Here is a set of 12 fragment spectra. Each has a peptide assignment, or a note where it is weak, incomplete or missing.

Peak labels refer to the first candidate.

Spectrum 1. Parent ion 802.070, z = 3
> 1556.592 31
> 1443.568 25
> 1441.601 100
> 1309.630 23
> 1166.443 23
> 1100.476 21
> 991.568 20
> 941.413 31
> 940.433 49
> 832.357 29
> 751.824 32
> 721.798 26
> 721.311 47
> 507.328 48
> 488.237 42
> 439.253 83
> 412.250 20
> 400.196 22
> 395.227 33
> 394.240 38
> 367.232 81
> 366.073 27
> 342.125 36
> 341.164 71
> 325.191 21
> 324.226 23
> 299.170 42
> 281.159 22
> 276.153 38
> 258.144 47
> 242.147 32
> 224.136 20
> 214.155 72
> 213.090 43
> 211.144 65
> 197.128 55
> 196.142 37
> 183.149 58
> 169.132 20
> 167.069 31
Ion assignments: 183.15 (internal IP-CO), 211.14 (internal IP), 214.16 (a2+), 224.14 (b2-H2O+), 242.15 (b2+), 258.14 (y2-H2O+), 276.15 (y2+), 281.16 (b3-H2O+), 299.17 (b3+), 324.23 (internal IIP), 342.13 (internal PDE), 394.24 (b4-H2O+), 395.23 (b4-NH3+), 412.25 (b4+), 439.25 (internal PLLD), 488.24 (y4+), 507.33 (b5-H2O+), 721.31 (y12++), 832.36 (y7+), 940.43 (y16++), 1441.60 (y12+)
Proposed peptides:
  QLGIIPLLDPEDVFTENPDEK + a sodium ion in place of a proton (+21.982 Da) (site open), probability 40%

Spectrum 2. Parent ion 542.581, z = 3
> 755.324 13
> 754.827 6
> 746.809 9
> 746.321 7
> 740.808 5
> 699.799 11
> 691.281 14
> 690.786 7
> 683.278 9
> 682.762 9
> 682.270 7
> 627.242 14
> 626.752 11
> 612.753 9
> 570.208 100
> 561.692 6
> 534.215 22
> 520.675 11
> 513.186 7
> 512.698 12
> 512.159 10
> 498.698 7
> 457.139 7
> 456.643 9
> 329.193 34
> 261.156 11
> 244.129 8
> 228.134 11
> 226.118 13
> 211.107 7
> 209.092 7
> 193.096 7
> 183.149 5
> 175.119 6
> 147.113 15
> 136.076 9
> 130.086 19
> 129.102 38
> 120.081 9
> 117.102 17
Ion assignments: 129.10 (y1-H2O+), 130.09 (y1-NH3+), 147.11 (y1+), 211.11 (b2-NH3+), 228.13 (b2+), 244.13 (y2-NH3+), 261.16 (y2+), 690.79 (y12-H2O++), 691.28 (y12-NH3++), 699.80 (y12++), 754.83 (y13-H2O++), 755.32 (y13-NH3++)
Proposed peptides:
  VQNVC[Carbamidomethyl]AQGEDILNK with a calcium ion in place of two protons (+37.947 Da); the site is not settled, probability 40%

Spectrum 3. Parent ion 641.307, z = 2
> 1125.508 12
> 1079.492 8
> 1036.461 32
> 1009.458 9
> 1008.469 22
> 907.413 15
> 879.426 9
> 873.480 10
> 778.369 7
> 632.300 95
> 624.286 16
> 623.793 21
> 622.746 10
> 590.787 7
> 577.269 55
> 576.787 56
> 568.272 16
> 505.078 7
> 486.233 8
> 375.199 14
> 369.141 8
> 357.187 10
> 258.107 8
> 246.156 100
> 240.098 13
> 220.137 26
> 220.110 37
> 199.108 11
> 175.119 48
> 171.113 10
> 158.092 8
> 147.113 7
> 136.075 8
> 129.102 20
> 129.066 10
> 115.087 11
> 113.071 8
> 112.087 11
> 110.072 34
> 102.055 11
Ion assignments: 102.06 (a1+), 112.09 (imm(R-NH3)), 158.09 (y1-NH3+), 175.12 (y1+), 240.10 (b2-H2O+), 246.16 (y2+), 258.11 (b2+), 357.19 (y3-H2O+), 375.20 (y3+), 486.23 (y4-H2O+), 568.27 (y9-NH3++), 576.79 (y9++), 632.30 (p-H2O++), 778.37 (b6+), 873.48 (y7+), 907.41 (b7+), 1036.46 (b8+)
Proposed peptides:
  EQELQKEEAR with a sodium ion in place of a proton (+21.982 Da) (unlocalised), probability 90%

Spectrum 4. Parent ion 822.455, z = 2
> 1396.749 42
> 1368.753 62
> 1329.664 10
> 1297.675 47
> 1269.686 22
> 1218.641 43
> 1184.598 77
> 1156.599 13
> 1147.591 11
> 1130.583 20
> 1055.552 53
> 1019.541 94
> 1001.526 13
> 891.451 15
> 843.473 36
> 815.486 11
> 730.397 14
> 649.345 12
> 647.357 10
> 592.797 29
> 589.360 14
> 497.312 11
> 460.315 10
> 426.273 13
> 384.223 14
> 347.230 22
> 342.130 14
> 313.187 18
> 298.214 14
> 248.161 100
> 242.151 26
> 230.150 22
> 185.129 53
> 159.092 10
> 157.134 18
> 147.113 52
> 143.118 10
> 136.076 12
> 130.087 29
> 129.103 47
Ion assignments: 129.10 (y1-H2O+), 130.09 (y1-NH3+), 147.11 (y1+), 157.13 (a2+), 185.13 (b2+), 230.15 (y2-H2O+), 242.15 (internal LQ), 248.16 (y2+), 298.21 (b3+), 313.19 (internal ALQ), 347.23 (y3+), 384.22 (internal ALQA), 426.27 (b4+), 460.32 (y4+), 497.31 (b5+), 589.36 (y5+), 730.40 (y13++), 1001.53 (y9-H2O+), 1019.54 (y9+), 1055.55 (b10+), 1130.58 (y10-NH3+), 1147.59 (y10+), 1156.60 (a11+), 1184.60 (b11+), 1218.64 (y11+), 1269.69 (a12+), 1297.68 (b12+), 1329.66 (y12-NH3+), 1368.75 (a13+), 1396.75 (b13+)
Proposed peptides:
  LALQAQPVPDELVTK with a sodium ion in place of a proton (+21.982 Da); the site is not settled, probability 90%

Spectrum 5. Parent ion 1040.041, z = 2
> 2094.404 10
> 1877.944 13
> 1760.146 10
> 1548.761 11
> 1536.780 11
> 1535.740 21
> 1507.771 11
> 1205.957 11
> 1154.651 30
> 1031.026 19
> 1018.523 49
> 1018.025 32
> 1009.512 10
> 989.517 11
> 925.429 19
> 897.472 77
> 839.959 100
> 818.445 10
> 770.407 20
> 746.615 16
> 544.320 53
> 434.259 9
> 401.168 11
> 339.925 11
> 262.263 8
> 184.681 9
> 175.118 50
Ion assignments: 175.12 (y1+), 401.17 (b4+), 544.32 (y5+), 770.41 (y7+), 839.96 (y15++), 897.47 (y16++), 925.43 (b8+), 1031.03 (p-H2O++), 1154.65 (y11+), 1507.77 (a14+), 1535.74 (b14+)
Proposed peptides:
  VADDLLFEGLLTPEGAQIR and a sodium ion in place of a proton (+21.982 Da), position not fixed by the fragments, probability 40%

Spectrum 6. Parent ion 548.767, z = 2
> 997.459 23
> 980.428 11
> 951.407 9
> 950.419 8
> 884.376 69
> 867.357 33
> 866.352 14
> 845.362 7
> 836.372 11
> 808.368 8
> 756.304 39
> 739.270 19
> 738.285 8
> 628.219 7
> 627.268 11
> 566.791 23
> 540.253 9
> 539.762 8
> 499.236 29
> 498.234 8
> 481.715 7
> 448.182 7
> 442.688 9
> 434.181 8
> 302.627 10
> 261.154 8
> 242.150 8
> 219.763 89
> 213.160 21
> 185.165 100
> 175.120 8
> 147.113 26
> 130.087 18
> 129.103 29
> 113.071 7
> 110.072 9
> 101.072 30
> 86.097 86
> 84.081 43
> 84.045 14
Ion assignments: 84.05 (imm(E-H2O)), 84.08 (imm(K-NH3)), 86.10 (imm(L/I)), 101.07 (imm(Q)), 129.10 (y1-H2O+), 130.09 (y1-NH3+), 147.11 (y1+), 185.17 (a2+), 213.16 (b2+), 242.15 (internal LQ), 261.15 (y2+), 434.18 (y7-NH3++), 442.69 (y7++), 499.24 (y8++), 539.76 (p-H2O++), 540.25 (p-NH3++), 627.27 (y5+), 756.30 (y6+), 836.37 (b7+), 866.35 (y7-H2O+), 867.36 (y7-NH3+), 884.38 (y7+), 950.42 (b8+), 980.43 (y8-NH3+), 997.46 (y8+)
Proposed peptides:
  VLQEESQNK with a sodium ion in place of a proton (+21.982 Da); the site is not settled, probability 90%

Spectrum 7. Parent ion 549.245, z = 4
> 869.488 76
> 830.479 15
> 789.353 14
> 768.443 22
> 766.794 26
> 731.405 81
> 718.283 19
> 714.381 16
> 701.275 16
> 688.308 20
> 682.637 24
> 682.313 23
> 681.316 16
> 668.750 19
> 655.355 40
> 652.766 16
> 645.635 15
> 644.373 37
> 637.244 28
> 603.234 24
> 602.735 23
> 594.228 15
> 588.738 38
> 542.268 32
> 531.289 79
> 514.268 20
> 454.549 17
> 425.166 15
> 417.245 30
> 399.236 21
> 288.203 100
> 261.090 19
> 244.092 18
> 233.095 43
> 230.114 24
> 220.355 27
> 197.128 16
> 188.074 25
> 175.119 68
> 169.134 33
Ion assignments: -
Proposed peptides: no confident match

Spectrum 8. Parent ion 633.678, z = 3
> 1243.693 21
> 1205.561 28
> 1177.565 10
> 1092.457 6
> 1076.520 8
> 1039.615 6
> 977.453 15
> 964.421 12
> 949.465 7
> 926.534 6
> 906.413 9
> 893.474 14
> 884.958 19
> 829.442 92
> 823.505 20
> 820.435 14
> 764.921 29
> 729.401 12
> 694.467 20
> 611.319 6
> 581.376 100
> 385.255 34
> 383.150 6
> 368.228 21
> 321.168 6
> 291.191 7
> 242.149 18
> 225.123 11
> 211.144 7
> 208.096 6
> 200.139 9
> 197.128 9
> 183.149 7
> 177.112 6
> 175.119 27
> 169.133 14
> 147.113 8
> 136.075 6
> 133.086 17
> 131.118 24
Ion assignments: 169.13 (internal PV-CO), 175.12 (y1+), 183.15 (internal LP-CO), 197.13 (internal PV), 211.14 (internal LP), 225.12 (b2-NH3+), 242.15 (b2+), 291.19 (y5++), 368.23 (y3-NH3+), 385.26 (y3+), 581.38 (y5+), 694.47 (y6+), 729.40 (y13++), 764.92 (y14++), 820.44 (y15-H2O++), 823.51 (y7+), 829.44 (y15++), 884.96 (y16-NH3++), 893.47 (y16++), 906.41 (b8+), 949.47 (a9+), 977.45 (b9+), 1076.52 (b10+), 1177.57 (a11+), 1205.56 (b11+)
Proposed peptides:
  LQEAAELEAVELPVPIR, carrying a sodium ion in place of a proton (+21.982 Da) at an undetermined site, probability 90%

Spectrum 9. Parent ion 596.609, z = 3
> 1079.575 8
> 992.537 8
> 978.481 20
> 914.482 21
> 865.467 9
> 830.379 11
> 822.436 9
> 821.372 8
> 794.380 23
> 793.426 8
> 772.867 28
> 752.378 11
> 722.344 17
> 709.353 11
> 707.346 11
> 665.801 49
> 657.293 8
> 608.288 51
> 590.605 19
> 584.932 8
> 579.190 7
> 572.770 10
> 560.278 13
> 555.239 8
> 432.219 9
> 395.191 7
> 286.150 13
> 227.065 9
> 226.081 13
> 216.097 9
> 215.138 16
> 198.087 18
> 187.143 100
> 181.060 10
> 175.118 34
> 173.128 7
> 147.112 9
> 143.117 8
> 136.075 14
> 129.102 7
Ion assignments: -
Proposed peptides: unassigned

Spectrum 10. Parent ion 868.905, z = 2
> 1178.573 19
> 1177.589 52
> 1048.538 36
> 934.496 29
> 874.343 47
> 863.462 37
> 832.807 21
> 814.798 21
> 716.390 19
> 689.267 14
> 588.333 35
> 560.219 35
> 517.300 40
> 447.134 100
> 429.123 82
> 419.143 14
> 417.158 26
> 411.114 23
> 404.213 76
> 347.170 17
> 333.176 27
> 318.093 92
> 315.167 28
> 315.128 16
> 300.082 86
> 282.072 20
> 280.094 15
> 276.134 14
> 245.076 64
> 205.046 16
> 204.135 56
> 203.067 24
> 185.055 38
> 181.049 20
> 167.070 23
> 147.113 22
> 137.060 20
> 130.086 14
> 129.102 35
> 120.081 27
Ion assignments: 120.08 (imm(F)), 129.10 (y1-H2O+), 130.09 (y1-NH3+), 147.11 (y1+), 185.06 (b2-H2O+), 203.07 (b2+), 204.14 (y2+), 245.08 (internal DE), 276.13 (internal FQ), 300.08 (b3-H2O+), 315.13 (internal ENA), 315.17 (y3-H2O+), 318.09 (b3+), 333.18 (y3+), 347.17 (internal AFQ), 404.21 (y4+), 419.14 (a4+), 429.12 (b4-H2O+), 447.13 (b4+), 517.30 (y5+), 560.22 (b5+), 588.33 (y6+), 689.27 (b6+), 716.39 (y7+), 863.46 (y8+), 874.34 (b8+), 934.50 (y9+), 1048.54 (y10+), 1177.59 (y11+)
Proposed peptides:
  [Formyl]-SSDEIENAFQALAEGK, probability 70%
  S[Formyl]SDEIENAFQALAEGK, probability 10%
  SS[Formyl]DEIENAFQALAEGK, probability 10%
The fragments leave the site open.

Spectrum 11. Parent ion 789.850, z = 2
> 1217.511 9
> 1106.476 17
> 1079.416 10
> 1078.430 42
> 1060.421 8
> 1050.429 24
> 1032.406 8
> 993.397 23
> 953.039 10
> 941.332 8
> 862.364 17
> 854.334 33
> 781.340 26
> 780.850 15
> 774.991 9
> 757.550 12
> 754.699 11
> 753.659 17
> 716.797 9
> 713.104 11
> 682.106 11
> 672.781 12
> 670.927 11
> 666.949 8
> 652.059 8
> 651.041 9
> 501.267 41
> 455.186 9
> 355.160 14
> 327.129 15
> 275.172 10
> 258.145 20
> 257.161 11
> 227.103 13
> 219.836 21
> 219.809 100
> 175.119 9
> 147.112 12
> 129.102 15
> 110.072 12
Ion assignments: 110.07 (imm(H)), 129.10 (y1-H2O+), 147.11 (y1+), 227.10 (internal PE), 257.16 (y2-H2O+), 258.15 (y2-NH3+), 275.17 (y2+), 327.13 (b3-H2O+), 355.16 (internal PEQ), 455.19 (b4-H2O+), 501.27 (y4+), 716.80 (b12++), 780.85 (p-H2O++), 781.34 (p-NH3++), 854.33 (b7+), 862.36 (y7+), 993.40 (y8+), 1050.43 (a9+), 1060.42 (b9-H2O+), 1078.43 (b9+), 1106.48 (y9+), 1217.51 (y10-NH3+)
Proposed peptides:
  ESQQLMDSHPEQK plus a sodium ion in place of a proton (+21.982 Da), site not determined, probability 90%

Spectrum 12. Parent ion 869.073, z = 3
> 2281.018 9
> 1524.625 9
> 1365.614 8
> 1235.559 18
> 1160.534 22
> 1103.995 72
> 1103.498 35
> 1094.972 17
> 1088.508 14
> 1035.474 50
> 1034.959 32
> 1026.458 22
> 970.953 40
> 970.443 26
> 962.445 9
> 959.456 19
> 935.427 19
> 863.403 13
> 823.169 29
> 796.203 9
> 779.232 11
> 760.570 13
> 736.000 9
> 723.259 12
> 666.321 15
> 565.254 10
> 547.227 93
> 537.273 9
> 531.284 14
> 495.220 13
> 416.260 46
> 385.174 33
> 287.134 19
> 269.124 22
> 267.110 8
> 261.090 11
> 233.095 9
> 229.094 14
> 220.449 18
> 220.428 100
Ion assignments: -
Proposed peptides: unidentified

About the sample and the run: The protein sample was treated with trypsin for digestion. Instrument: Q Exactive HF (fragmentation by HCD).